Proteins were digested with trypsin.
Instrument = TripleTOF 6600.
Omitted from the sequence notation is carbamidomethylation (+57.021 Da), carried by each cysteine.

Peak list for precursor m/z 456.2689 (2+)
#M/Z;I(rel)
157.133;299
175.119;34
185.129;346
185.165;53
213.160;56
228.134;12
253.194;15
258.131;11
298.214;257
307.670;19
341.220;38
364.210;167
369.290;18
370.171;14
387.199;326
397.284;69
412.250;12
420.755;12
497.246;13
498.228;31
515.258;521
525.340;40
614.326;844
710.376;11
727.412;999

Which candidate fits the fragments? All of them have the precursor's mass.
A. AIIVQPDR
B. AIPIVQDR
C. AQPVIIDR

The answer is A. Matches (b and y ions) = 13 for A, 5 for B and 2 for C.

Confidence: very strong
Assignments:
157.13,a2
175.12,y1
185.13,b2
185.17,internal IV-CO
213.16,internal IV
228.13,internal VQ
258.13,y4^2
298.21,b3
307.67,y5^2
341.22,internal IVQ
364.21,y6^2
370.17,y3-NH3
387.20,y3
397.28,b4
420.76,y7^2
497.25,y4-H2O
498.23,y4-NH3
515.26,y4
525.34,b5
614.33,y5
710.38,y6-NH3
727.41,y6